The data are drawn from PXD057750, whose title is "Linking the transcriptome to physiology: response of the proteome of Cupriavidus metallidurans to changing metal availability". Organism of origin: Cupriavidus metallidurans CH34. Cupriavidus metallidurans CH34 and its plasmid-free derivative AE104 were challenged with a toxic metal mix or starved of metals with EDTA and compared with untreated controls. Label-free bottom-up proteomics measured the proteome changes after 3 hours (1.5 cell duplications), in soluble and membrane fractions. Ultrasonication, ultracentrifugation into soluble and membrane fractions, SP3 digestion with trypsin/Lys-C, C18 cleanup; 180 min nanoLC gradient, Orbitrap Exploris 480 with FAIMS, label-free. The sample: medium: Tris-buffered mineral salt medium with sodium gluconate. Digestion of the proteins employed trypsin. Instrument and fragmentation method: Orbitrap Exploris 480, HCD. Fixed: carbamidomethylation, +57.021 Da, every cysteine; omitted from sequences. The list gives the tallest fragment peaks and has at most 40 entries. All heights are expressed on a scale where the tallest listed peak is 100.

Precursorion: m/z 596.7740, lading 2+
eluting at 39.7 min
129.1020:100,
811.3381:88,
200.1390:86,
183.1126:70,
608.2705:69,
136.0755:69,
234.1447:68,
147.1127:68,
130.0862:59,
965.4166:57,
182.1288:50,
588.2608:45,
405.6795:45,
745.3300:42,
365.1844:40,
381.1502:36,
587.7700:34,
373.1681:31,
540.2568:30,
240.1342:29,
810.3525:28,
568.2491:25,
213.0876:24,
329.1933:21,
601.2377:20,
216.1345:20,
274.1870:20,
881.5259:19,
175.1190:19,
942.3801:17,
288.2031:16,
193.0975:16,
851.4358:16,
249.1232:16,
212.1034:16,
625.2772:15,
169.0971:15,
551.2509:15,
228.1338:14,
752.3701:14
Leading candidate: QVGYHGADMSK, probability 99%
Formula: C50H77N15O17S
Calculated mass: 1191.5343 Da
Mass error: -0.7 ppm
Intensity explained: 72%
Backbone bonds with an ion: 7 of 10
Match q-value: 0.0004
Organism: Cupriavidus metallidurans
Peptide ends: one end was not made by the enzyme
Residues whose order the peaks leave open: Q1-V2, G3-Y4, A7-D8
What each peak is:
  129.1020 y1-H2O
  130.0862 y1-NH3
  136.0755 Y immonium
  147.1127 y1
  200.1390 a2
  216.1345 y2-H2O
  228.1338 b2
  234.1447 y2
  365.1844 y3
  373.1681 y7++
  381.1502 int HGAD
  405.6795 b8-H2O++
  551.2509 y5
  568.2491 b5-NH3
  587.7700 parent-H2O++
  588.2608 parent-NH3++
  608.2705 y6
  625.2772 b6-NH3
  745.3300 y7
  810.3525 b8-H2O
  811.3381 b8-NH3
  942.3801 b9-NH3
  965.4166 y9